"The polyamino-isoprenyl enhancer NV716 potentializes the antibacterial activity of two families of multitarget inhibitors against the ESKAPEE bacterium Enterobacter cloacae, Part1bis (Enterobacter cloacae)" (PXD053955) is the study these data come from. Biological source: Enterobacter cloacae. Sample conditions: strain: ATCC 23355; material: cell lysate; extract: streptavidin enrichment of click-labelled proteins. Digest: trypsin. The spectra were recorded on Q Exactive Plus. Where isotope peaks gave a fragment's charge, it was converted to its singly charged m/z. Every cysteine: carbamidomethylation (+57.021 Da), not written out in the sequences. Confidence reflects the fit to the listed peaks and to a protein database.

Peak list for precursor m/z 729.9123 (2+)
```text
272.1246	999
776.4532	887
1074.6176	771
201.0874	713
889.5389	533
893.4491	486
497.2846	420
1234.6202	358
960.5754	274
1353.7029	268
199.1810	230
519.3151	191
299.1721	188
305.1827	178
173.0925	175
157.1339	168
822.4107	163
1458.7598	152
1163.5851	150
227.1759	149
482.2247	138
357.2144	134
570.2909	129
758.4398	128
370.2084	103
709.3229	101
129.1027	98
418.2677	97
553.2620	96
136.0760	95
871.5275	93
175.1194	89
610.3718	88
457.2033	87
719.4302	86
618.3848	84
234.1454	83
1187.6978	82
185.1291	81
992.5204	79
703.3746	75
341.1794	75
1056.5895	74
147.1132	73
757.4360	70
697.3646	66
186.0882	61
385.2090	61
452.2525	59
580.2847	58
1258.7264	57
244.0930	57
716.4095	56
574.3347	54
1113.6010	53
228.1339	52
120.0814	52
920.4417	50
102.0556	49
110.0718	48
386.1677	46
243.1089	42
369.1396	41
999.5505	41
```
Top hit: AEAINALGTVTIASK
Probability correct: 99%
Modifications: none
Molecular formula: C63H111N17O22
Intensity explained: 63%
Backbone bonds with an ion: 13 of 14
Protein match: Large ribosomal subunit protein bL9 (rplI, A0A156EB82)
Species: Enterobacter cloacae
Precursor neutral mass: 1457.810 Da
What each peak is:
102.0556	imm E
129.1027	y1-H2O
147.1132	y1
157.1339	int(AI-CO)
173.0925	a2
185.1291	int(AI)
186.0882	int(NA)
201.0874	b2
228.1339	int(IN)
234.1454	y2
272.1246	b3
299.1721	int(AIN)
305.1827	y3
357.2144	a4
370.2084	int(AINA)
385.2090	b4
418.2677	y4
482.2247	b5-NH3
519.3151	y5
553.2620	b6-NH3
570.2909	b6
618.3848	y6
719.4302	y7
758.4398	y8-H2O
776.4532	y8
871.5275	y9-H2O
889.5389	y9
960.5754	y10
1074.6176	y11
1187.6978	y12